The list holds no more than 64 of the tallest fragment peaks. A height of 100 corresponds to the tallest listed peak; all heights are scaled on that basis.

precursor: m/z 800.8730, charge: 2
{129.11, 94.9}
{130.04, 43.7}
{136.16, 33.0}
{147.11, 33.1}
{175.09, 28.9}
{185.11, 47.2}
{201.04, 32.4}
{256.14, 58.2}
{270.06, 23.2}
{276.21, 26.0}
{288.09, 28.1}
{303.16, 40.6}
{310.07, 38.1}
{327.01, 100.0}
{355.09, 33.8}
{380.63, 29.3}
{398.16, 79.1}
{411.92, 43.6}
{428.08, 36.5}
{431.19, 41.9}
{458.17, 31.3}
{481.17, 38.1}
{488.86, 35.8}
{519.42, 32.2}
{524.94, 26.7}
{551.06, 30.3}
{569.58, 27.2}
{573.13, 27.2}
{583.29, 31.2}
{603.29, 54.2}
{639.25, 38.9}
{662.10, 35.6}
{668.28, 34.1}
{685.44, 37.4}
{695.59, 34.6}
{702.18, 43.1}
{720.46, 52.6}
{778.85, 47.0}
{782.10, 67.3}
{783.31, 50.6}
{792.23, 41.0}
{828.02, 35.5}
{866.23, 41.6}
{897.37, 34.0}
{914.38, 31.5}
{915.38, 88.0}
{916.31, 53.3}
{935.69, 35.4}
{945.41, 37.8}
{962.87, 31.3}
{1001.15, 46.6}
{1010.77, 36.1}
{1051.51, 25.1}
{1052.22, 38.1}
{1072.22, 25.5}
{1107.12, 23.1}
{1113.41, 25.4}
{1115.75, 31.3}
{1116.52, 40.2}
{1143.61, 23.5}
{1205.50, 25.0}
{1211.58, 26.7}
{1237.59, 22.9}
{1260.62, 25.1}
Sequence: (ac)-AAAAASSNPGGGPEM(ox)VR (prob. 98%)
Mods: acetylation on the N-terminus and oxidation on M15; Molecular formula: C64H105N21O25S; Calculated monoisotopic mass: 1599.7311 Da; Bond coverage: 8 of 16; Neutral mass: 1599.731 Da; Stretches of unproven order: A1-A2, S7-N8, P9-G11, G12-P13, E14-V16
Annotation:
175.09,y1
185.11,b2
256.14,b3 or y2-H2O
327.01,b4
398.16,b5
458.17,y9++
668.28,b8-H2O
897.37,b11
915.38,y9
916.31,y9 M+1
1051.51,b13
1116.52,y11

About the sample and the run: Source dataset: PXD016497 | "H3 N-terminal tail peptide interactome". This one is from Xenopus laevis. Sample details: material: egg extract; extract: biotinylated H3.3 N-terminal tail peptide pull-down, streptavidin beads. Protein digestion was performed with trypsin. Which instrument and fragmentation? Orbitrap Fusion and HCD. Fragment masses are of low resolution, good to about 0.5 m/z.